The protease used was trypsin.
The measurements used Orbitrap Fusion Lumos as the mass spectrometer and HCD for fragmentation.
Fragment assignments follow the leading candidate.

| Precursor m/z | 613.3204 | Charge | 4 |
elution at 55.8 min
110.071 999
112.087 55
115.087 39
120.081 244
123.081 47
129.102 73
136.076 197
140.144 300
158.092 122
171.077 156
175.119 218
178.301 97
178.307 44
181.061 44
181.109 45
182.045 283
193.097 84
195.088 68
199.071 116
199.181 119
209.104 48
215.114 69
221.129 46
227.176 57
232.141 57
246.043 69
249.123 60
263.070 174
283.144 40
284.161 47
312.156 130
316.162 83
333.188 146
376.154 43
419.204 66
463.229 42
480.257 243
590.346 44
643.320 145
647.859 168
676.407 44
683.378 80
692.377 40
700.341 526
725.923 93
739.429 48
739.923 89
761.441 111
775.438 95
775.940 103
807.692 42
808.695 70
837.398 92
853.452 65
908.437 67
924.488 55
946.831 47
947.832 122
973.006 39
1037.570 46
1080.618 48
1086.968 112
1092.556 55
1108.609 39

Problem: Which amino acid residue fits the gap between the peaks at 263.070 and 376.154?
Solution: The observed gap, 113.084, agrees with the residue mass of leucine or isoleucine (L/I), 113.084.

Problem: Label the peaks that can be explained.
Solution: imm H (110.071), imm R-NH3 (112.087), imm F (120.081), imm Y (136.076), y1-NH3 (158.092), y1 (175.119), int(AH-CO) (181.109), int(HG) (195.088), b2-CH4SO (199.071), int(LI-CO) (199.181), int(AH) (209.104), y2-NH3 (215.114), int(FT-CO) (221.129), int(LI) (227.176), y2 (232.141), int(FT) (249.123), b2 (263.070), b3-CH4SO (312.156), y3-NH3 (316.162), y3 (333.188), b3 (376.154), y7²⁺ (419.204), y4-NH3 (463.229), y4 (480.257), y5 (643.320), y18³⁺ (692.377), y6 (700.341), y7 (837.398), y8 (908.437), y17-NH3²⁺ (973.006), y10 (1092.556)

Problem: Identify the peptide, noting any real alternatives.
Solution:
1) DM[+15.9949]LILESRIRDAIAHGYFTGR (confidence 99%)

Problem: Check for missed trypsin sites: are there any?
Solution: The chain stayed uncut after R8 and R10, which makes 2.

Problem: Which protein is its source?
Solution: Tyrosinase copper-binding domain-containing protein (O3P69_015331, A0AAW0T4M2), residues 341 to 361 (other genes whose proteins hold it: 4).

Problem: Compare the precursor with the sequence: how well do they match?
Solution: m/z (calc) = 613.3207; error = -0.5 ppm.